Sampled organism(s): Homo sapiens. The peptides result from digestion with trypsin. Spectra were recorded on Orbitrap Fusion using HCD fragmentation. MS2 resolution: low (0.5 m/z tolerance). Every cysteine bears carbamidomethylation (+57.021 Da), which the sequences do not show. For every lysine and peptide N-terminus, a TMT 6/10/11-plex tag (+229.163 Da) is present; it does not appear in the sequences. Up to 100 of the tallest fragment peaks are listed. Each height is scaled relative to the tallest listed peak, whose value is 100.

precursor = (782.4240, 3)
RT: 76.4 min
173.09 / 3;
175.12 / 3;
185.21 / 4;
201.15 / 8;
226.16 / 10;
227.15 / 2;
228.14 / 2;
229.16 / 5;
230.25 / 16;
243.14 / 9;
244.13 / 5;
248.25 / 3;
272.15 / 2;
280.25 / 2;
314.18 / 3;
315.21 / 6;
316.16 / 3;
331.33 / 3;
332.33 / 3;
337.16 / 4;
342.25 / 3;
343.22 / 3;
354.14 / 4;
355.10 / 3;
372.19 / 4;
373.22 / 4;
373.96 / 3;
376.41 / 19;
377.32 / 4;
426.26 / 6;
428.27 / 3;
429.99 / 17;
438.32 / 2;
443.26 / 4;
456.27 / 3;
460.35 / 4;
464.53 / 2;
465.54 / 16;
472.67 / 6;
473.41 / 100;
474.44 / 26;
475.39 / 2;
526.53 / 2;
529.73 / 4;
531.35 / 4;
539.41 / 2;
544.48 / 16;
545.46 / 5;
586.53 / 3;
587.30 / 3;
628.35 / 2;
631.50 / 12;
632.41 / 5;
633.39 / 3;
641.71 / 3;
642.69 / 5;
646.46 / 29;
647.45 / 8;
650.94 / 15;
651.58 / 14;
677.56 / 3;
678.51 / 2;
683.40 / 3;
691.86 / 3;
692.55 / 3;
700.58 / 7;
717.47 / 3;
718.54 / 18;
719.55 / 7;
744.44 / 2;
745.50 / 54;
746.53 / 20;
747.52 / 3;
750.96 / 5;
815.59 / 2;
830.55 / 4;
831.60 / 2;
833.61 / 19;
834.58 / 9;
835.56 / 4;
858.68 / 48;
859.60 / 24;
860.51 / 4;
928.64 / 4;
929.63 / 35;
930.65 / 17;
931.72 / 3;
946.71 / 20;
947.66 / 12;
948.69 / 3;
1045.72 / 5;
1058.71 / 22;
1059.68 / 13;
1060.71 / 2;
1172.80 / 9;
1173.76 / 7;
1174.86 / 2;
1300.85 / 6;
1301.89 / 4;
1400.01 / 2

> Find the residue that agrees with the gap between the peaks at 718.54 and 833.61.
It works out to 115.07, which fits aspartate (D) (residue mass 115.03).

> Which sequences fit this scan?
{"TEADVLAENQVLDSSAPK": "99%"}

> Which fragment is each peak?
y2 (473.41), b5 (745.50), b6 (858.68), b7 (929.63), b4 (646.46), y2 iso1 (474.44), b6 iso1 (859.60), b8 (1058.71), b5 iso1 (746.53), y7 (946.71), y1 (376.41), y6 (833.61), y5 (718.54), b7 iso1 (930.65), b6 2+ (429.99), y3 (544.48), b7 2+ (465.54), b10 2+ (650.94), b8 iso1 (1059.68), y4 (631.50), y7 iso1 (947.66), y6 iso1 (834.58), b9 (1172.80), b4 iso1 (647.45), y5 iso1 (719.55), b10 (1300.85), y8 (1045.72), y3 iso1 (545.46), y4 iso1 (632.41), b10 iso1 (1301.89), y1 iso1 (377.32), b2 (460.35), b3 (531.35), b1 (331.33), y6-H2O (815.59)

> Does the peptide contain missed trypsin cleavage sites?
Zero.

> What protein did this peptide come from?
FMR1-interacting protein NUFIP1 (NUFIP1, Q9UHK0), residues 385 to 402.

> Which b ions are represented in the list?
b1, b2, b3, b4, b5, b6, b7, b8, b9 and b10.